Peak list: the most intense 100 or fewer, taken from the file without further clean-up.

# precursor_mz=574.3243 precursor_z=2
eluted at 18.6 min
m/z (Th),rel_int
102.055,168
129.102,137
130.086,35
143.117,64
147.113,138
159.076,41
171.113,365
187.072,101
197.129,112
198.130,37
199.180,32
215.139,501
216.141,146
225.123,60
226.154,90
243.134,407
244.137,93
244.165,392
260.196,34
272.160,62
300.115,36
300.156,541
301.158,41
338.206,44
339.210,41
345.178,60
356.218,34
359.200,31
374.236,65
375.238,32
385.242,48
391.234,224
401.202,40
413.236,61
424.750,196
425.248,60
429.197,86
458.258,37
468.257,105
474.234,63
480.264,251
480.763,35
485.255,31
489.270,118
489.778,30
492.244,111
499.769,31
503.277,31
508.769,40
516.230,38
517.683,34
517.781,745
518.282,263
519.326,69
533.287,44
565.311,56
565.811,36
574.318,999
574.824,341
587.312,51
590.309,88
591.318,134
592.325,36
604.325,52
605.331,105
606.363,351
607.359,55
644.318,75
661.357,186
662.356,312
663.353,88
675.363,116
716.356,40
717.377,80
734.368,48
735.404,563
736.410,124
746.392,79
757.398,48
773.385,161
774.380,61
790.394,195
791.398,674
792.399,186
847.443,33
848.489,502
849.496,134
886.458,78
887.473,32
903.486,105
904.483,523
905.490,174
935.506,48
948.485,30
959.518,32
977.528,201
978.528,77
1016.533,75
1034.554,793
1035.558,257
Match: IGELESKFPK (confidence 0.99)
Theoretical neutral mass: 1146.6285 Da | Error: +4.9 ppm | Bonds covered: 9 of 9 | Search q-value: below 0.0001 | Protein: Flagella accessory protein C (flaC, Q6LWP0) | Organism: Methanococcus maripaludis | Precursor neutral mass: 1146.634 Da
Peak annotations: 147.113 -> y1, 244.165 -> y2, 391.234 -> y3, 519.326 -> y4, 606.363 -> y5, 735.404 -> y6, 848.489 -> y7, 424.750 -> y7(2+), 977.528 -> y8, 489.270 -> y8(2+), 1034.554 -> y9, 517.781 -> y9(2+), 171.113 -> b2, 300.156 -> b3, 413.236 -> b4, 757.398 -> b7, 904.483 -> b8, 129.102 -> y1-H2O, 130.086 -> y1-NH3, 226.154 -> y2-H2O, 359.200 -> y6-H2O(2+), 959.518 -> y8-H2O, 480.264 -> y8-H2O(2+), 1016.533 -> y9-H2O, 508.769 -> y9-H2O(2+), 886.458 -> b8-H2O, 143.117 -> a2, 272.160 -> a3, 385.242 -> a4, 565.311 -> prec-H2O(2+), 159.076 -> int GE-CO, 187.072 -> int GE, 215.139 -> int EL-CO, 225.123 -> int EL-H2O, 243.134 -> int EL, 345.178 -> int ESK, 429.197 -> int GELE, 458.258 -> int LESK, 492.244 -> int ESKF, 102.055 -> imm(E), 216.141 -> int EL-CO isotope, 244.137 -> int EL isotope, 301.158 -> b3 isotope, 425.248 -> y7(2+) isotope, 480.763 -> y8-H2O(2+) isotope, 518.282 -> y9(2+) isotope, 565.811 -> prec-H2O(2+) isotope, 736.410 -> y6 isotope, 849.496 -> y7 isotope, 905.490 -> b8 isotope, 978.528 -> y8 isotope, 1035.558 -> y9 isotope

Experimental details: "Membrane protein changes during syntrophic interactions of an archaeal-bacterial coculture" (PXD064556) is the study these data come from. The study covers Nitratidesulfovibrio vulgaris str. Hildenborough and Methanococcus maripaludis S2. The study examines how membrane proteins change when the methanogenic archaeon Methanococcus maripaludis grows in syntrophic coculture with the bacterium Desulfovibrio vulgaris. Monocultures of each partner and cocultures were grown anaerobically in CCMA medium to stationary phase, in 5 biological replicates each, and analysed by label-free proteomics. Recorded for this sample: treatment: monoculture; material: whole cells; medium: CCMA medium, anaerobic, 37 °C; time: stationary phase. Proteins were proteolysed with trypsin. Instrument: Orbitrap Exploris 480; fragmentation: HCD.